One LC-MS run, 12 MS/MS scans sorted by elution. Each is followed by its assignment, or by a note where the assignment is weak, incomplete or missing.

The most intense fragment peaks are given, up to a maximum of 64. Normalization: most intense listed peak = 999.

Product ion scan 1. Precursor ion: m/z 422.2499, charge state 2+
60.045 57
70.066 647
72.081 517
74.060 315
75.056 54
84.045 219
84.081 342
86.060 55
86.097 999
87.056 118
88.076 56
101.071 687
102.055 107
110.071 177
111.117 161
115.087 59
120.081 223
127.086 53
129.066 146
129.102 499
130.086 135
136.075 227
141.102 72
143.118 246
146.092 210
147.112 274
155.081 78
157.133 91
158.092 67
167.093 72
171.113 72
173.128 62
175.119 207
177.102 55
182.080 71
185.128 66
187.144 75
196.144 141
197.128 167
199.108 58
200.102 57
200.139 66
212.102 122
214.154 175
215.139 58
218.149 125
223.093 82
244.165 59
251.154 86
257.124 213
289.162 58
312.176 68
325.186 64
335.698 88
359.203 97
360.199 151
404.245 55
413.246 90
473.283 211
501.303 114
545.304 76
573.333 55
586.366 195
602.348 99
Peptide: QITPSVAK
Posterior probability: 85%
Other contenders: none
Precursor error: -1.1 ppm | Backbone bonds with an ion: 5 of 7 | Measured neutral mass: 842.485 Da
Fragment matches: 86.10: Imm-L/I | 101.07: a(1) | 70.07: Imm-P | 72.08: Imm-V | 129.10: y(1)-H2O | 84.08: Imm-K-NH3 | 74.06: Imm-T | 147.11: y(1) | 84.05: Imm-Q-NH3 | 214.15: a(2) | 130.09: y(1)-NH3 | 218.15: y(2) | 501.30: y(5) | 602.35: y(6) | 413.25: prec-H2O++ | 251.15: y(5)++ | 200.14: y(2)-H2O | 325.19: b(3)-H2O | 60.05: Imm-S | 404.25: y(4)

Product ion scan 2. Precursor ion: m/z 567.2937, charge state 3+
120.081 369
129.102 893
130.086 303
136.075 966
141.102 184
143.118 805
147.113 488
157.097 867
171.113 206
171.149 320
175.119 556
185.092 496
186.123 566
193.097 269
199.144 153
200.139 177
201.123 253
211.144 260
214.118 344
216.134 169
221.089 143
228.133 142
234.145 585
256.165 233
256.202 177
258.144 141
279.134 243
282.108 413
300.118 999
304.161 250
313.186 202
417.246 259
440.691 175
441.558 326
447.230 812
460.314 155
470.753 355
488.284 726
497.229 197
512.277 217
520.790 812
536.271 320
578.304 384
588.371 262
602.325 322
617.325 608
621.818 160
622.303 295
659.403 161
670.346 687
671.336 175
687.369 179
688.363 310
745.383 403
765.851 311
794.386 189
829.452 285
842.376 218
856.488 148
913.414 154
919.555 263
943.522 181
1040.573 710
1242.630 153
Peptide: [Carbamidomethyl]-VGVPSDPSANMGALISK
Posterior probability: 40%
Other contenders: none
Measured neutral mass: 1698.859 Da
Fragment matches: 300.12: int. PSD | 129.10: a(1) | 157.10: b(1) | 234.15: y(2) | 186.12: a(2) | 147.11: y(1) | 282.11: int. PSD-H2O | 214.12: b(2) | 130.09: y(1)-NH3 | 588.37: y(6) | 313.19: b(3) | 216.13: y(2)-H2O | 460.31: y(4)

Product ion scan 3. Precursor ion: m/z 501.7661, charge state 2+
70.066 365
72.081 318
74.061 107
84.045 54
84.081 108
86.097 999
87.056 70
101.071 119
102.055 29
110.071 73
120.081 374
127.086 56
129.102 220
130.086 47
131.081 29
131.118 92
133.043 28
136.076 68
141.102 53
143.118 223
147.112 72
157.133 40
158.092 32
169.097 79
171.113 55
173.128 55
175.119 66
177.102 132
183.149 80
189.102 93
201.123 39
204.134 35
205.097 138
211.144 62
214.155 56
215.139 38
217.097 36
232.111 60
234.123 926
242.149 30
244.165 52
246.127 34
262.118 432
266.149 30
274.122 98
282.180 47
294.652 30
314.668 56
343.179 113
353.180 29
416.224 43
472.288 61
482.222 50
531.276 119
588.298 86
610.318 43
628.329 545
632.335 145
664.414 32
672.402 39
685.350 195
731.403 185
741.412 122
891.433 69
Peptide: [Carbamidomethyl]-GFLPPASEK
Posterior probability: 70%
Other contenders: none
Measured neutral mass: 1001.518 Da
Fragment matches: 86.10: Imm-L/I | 234.12: a(2) | 628.33: y(6) | 262.12: b(2) | 120.08: Imm-F | 70.07: Imm-P | 129.10: y(1)-H2O | 741.41: y(7) | 531.28: y(5) | 84.08: Imm-K-NH3 | 183.15: int. LP-CO | 169.10: int. PA | 147.11: y(1) | 87.06: a(1) | 211.14: int. LP | 314.67: y(6)++ | 84.05: Imm-E-H2O | 141.10: int. PA-CO | 482.22: int. PPASE | 130.09: y(1)-NH3 | 610.32: y(6)-H2O | 266.15: int. PPA | 353.18: int. PPAS | 102.06: Imm-E

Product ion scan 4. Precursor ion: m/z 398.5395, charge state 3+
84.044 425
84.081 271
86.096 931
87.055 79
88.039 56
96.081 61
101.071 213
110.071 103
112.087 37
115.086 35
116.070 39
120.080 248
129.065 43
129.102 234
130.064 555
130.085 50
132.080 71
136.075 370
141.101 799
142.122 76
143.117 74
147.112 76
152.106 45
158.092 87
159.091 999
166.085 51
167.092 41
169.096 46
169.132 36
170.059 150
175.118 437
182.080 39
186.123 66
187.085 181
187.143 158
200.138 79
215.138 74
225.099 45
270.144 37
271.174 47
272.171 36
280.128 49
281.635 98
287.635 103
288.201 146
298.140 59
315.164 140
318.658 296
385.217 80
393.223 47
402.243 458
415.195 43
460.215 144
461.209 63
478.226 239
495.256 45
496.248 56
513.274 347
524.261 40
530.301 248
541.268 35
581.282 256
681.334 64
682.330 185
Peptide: [Carbamidomethyl]-KEYWQNLR
Posterior probability: 75%
Other contenders: none
Measured neutral mass: 1192.597 Da
Fragment matches: 159.09: Imm-W | 86.10: Imm-L/I | 402.24: y(3) | 175.12: y(1) | 84.04: Imm-E-H2O | 136.08: Imm-Y | 513.27: y(4)-NH3 | 84.08: Imm-K-NH3 | 530.30: y(4) | 478.23: b(3) | 101.07: Imm-Q | 288.20: y(2) | 460.22: b(3)-H2O | 315.16: b(2) | 158.09: y(1)-NH3 | 385.22: y(3)-NH3 | 87.06: Imm-N | 186.12: b(1) | 298.14: b(2)-NH3 | 271.17: y(2)-NH3 | 112.09: Imm-R-NH3

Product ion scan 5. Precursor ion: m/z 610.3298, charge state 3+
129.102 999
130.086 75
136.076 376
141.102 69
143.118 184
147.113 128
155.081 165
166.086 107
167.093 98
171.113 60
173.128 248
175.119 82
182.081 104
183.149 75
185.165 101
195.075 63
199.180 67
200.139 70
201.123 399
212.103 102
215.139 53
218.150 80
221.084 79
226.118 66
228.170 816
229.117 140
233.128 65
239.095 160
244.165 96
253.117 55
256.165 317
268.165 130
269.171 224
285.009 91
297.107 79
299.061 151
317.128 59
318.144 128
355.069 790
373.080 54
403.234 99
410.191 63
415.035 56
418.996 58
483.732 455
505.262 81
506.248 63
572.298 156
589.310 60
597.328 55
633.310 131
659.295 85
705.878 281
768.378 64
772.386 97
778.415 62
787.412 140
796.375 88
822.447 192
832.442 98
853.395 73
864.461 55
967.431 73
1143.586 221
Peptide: [Carbamidomethyl]-VVYPGLPSHPQHELAK
Posterior probability: 35%
Other contenders: none
Measured neutral mass: 1827.968 Da
Fragment matches: 129.10: a(1) | 228.17: a(2) | 201.12: y(2)-NH3 | 136.08: Imm-Y | 256.17: b(2) | 705.88: y(13)++ | 1143.59: y(10) | 822.45: y(7) | 143.12: int. GL-CO | 155.08: int. PG | 572.30: y(10)++ | 787.41: y(14)++ | 268.17: int. PGL | 318.14: int. YPG | 147.11: y(1) | 218.15: y(2) | 130.09: y(1)-NH3 | 200.14: y(2)-H2O | 226.12: int. PQ | 171.11: int. GL | 589.31: int. PGLPSH | 597.33: y(5)

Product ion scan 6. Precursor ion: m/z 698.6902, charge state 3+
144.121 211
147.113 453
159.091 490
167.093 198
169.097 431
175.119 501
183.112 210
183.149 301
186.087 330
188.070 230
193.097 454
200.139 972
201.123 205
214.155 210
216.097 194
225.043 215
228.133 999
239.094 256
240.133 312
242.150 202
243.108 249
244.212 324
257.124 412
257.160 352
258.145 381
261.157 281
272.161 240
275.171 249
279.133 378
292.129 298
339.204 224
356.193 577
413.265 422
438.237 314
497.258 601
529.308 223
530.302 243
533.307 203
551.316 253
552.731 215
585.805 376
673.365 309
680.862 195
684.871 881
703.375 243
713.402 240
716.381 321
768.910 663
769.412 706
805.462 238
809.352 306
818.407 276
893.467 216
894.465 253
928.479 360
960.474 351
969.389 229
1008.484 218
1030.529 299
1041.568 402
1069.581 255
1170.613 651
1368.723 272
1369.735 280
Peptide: [Carbamidomethyl]-LGQSDPAPLQHQVDIYQK
Posterior probability: 75%
Other contenders: none
Measured neutral mass: 2093.049 Da
Fragment matches: 228.13: b(2) | 200.14: a(2) | 684.87: y(11)++ | 769.41: y(13)++ iso1 | 768.91: y(13)++ | 356.19: b(3) | 147.11: y(1) | 258.15: y(2)-NH3 | 257.16: y(2)-H2O | 438.24: y(3) | 1030.53: y(8) | 1369.74: y(11) iso1 | 1368.72: y(11) | 551.32: y(4) | 275.17: y(2) | 339.20: int. PLQ | 893.47: y(7) | 533.31: y(4)-H2O

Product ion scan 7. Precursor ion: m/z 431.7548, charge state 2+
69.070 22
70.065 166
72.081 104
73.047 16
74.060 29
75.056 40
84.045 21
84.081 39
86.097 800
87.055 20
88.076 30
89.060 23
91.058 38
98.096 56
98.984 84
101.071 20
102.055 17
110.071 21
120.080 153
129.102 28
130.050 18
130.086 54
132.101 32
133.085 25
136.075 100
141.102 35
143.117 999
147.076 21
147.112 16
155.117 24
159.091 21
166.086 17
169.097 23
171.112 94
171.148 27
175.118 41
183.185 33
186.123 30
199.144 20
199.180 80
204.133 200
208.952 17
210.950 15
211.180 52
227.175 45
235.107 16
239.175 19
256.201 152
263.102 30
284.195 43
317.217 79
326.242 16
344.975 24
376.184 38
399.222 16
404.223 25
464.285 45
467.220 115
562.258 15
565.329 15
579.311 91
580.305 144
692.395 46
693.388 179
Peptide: [Carbamidomethyl]-LLDGFLK
Posterior probability: 30%
Other contenders: none
Measured neutral mass: 861.495 Da
Fragment matches: 143.12: a(1) | 86.10: Imm-L/I | 120.08: Imm-F | 256.20: a(2) | 171.11: b(1) | 579.31: y(5) | 130.09: y(1)-NH3 | 692.40: y(6) | 464.29: y(4) | 284.20: b(2) | 84.08: Imm-K-NH3 | 129.10: y(1)-H2O | 147.11: y(1) | 399.22: b(3)

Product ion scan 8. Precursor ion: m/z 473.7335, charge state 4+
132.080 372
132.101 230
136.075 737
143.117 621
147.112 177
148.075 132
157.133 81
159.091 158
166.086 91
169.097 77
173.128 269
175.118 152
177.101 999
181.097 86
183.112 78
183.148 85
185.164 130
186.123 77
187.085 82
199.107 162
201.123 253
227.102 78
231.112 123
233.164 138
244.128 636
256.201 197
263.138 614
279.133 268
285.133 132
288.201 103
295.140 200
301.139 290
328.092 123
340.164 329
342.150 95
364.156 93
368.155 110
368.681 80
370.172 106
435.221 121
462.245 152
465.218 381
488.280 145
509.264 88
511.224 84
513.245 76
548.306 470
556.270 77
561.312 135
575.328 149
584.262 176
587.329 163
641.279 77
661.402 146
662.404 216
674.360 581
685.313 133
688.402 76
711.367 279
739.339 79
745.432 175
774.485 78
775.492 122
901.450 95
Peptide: [Carbamidomethyl]-FYPEHFLDAQGHFVK
Posterior probability: 30%
Other contenders: none
Measured neutral mass: 1890.905 Da
Fragment matches: 177.10: a(1) | 136.08: Imm-Y | 340.16: a(2) | 147.11: y(1) | 587.33: y(5) | 368.16: b(2) | 901.45: y(8) | 739.34: int. PEHFLD | 513.25: int. HFLD

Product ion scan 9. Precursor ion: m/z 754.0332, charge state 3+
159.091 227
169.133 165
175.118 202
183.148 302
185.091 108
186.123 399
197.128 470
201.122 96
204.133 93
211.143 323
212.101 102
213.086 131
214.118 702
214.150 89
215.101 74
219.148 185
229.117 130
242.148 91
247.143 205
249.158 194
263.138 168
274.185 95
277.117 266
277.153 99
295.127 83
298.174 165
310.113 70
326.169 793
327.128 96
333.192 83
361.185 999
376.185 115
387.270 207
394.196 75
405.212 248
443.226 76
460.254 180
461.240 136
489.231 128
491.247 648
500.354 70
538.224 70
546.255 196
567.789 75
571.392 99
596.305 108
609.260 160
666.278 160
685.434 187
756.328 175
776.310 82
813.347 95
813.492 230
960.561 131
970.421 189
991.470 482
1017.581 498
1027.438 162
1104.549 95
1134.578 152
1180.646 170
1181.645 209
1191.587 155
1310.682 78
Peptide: DHGDLAFVDVPNDSSFQIVK[Carbamidomethyl]
Posterior probability: 25%
Other contenders: none
Measured neutral mass: 2259.078 Da
Fragment matches: 186.12: y(1)-H2O | 970.42: b(9) | 756.33: b(7) | 609.26: b(6) | 1191.59: y(10) | 596.31: y(10)++ | 204.13: y(1) | 538.22: b(5) | 310.11: b(3)

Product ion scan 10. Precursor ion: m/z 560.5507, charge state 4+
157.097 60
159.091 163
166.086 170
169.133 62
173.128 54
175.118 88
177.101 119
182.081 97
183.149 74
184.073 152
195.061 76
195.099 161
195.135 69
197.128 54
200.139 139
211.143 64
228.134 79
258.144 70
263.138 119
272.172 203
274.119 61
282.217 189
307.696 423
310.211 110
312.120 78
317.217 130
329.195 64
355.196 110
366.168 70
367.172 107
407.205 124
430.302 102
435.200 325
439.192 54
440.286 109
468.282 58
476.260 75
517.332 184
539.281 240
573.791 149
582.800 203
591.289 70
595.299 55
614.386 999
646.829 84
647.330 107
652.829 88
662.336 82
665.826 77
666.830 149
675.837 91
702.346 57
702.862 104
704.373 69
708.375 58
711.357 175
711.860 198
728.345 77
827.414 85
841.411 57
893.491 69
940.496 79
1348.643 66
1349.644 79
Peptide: [Carbamidomethyl]-MLISSEDVLHSWAVPSLGLK
Posterior probability: 30%
Other contenders: none
Measured neutral mass: 2238.174 Da
Fragment matches: 614.39: y(6) | 307.70: y(6)++ | 517.33: y(5) | 159.09: Imm-W | 317.22: y(3) | 355.20: int. AVPS | 430.30: y(4) | 728.35: b(12)++ | 258.14: int. SLG | 468.28: int. PSLGL

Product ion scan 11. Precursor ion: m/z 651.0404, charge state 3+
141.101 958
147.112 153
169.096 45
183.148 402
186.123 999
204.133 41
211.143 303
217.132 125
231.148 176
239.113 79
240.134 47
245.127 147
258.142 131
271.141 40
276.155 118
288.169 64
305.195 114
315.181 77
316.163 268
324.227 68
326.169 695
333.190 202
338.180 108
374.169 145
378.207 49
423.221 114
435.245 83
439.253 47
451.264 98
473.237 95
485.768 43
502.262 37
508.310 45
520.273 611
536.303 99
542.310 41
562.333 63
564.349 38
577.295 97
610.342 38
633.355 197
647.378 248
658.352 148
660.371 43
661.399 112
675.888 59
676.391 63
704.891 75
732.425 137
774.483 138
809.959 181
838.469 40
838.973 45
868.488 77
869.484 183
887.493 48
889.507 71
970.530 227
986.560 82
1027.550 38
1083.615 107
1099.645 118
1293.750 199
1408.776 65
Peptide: [Carbamidomethyl]-KFPLDPLITHVLPFEK
Posterior probability: 90%
Other contenders: none
Precursor error: +0.8 ppm | Backbone bonds with an ion: 14 of 15 | Measured neutral mass: 1950.099 Da
Fragment matches: 186.12: b(1) | 326.17: int. PLD | 520.27: y(4) | 183.15: int. PL-CO | 211.14: int. PL | 316.16: b(2)-NH3 | 647.38: y(11)++ | 970.53: y(8) | 333.19: b(2) | 1293.75: y(11) | 633.36: y(5) | 869.48: y(7) | 809.96: y(14)++ | 147.11: y(1) | 658.35: b(5) | 245.13: int. FP | 374.17: int. PFE | 732.43: y(6) | 258.14: y(2)-H2O | 217.13: int. FP-CO | 276.16: y(2) | 305.20: a(2) | 423.22: y(3) | 661.40: int. PLITHV | 338.18: int. THV | 1083.62: y(9) | 536.30: int. PLDPL | 451.26: int. ITHV | 473.24: int. FPLD | 435.25: y(7)++ | 239.11: int. TH | 315.18: b(2)-H2O | 868.49: b(7) | 704.89: y(12)++ | 324.23: int. PLI | 1408.78: y(12) | 562.33: int. PLITH | 378.21: b(6)++ | 439.25: int. LDPL | 485.77: y(8)++ | 542.31: y(9)++ | 610.34: b(10)++ | 502.26: y(4)-H2O

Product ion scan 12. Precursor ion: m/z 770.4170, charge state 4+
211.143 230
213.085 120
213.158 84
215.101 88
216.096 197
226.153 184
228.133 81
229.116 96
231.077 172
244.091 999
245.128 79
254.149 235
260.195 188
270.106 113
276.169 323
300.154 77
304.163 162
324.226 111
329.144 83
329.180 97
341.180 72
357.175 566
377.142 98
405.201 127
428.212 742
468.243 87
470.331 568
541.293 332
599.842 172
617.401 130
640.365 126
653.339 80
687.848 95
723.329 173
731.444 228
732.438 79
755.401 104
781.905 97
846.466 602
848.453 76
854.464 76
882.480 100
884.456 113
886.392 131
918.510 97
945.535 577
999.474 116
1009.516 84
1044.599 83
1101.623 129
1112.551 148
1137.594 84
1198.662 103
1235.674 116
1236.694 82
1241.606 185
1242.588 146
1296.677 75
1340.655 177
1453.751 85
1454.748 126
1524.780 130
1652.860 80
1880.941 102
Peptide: [Carbamidomethyl]-ADIALVELLYHVEELDPGVVDNFPLLK
Posterior probability: 75%
Other contenders: none
Measured neutral mass: 3077.639 Da
Fragment matches: 244.09: b(2) | 428.21: b(4) | 846.47: y(7) | 945.54: y(8) | 470.33: y(4) | 357.18: b(3) | 541.29: b(5) | 254.15: int. PGV | 211.14: int. PL | 731.44: y(6) | 216.10: a(2) | 260.20: y(2) | 599.84: y(11)++ | 617.40: y(5) | 1101.62: y(10) | 640.37: b(6) | 213.09: int. DP | 270.11: int. DPG | 324.23: int. PLL | 1198.66: y(11) | 1880.94: b(16) | 882.48: b(8) | 377.14: int. DNF | 329.18: a(3) | 229.12: int. DI | 215.10: int. VD | 468.24: int. PGVVD | 213.16: int. LV | 1044.60: y(9) | 329.14: int. VDN | 1652.86: b(14) | 245.13: int. FP | 300.15: int. DIA | 1296.68: y(12)-NH3

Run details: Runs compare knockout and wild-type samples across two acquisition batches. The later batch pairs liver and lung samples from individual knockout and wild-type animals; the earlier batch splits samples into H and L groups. The sample: material: liver. Proteolytic enzyme: trypsin. Frag. method: HCD.